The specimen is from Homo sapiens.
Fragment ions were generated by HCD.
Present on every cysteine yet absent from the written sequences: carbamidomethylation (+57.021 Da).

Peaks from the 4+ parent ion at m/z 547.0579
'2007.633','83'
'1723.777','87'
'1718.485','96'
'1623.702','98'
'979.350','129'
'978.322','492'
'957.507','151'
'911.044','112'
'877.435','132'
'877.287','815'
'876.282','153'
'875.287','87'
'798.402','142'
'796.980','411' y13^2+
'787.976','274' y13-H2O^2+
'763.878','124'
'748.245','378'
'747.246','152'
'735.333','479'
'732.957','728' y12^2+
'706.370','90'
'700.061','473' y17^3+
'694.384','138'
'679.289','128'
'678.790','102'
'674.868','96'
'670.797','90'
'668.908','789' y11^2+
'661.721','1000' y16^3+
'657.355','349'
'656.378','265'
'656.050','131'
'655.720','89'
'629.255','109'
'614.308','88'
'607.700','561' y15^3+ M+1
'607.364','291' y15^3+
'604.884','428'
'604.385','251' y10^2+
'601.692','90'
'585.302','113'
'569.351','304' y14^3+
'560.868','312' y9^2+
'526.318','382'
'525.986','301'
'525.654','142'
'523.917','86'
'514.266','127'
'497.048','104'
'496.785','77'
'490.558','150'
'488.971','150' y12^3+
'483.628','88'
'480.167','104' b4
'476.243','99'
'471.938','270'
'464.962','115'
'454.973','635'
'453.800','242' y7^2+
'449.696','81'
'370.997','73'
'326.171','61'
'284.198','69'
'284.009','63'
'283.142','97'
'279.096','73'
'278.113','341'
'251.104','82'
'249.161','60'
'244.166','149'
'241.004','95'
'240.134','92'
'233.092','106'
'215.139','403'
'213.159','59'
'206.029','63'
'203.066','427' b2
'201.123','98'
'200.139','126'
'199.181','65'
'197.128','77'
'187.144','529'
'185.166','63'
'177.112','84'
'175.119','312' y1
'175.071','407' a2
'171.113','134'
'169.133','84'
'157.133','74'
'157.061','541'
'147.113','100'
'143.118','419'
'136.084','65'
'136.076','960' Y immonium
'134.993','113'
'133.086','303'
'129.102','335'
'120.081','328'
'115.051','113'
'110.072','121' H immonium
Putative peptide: SDYNIQKESTLHLVLRLR, probability 0.99
Precursor mass error: +0.5 ppm; Backbone bonds with an ion: 11 of 17; Observed mass: 2184.202 Da; Order not fixed by the main ion series: T10-L11, H12-L17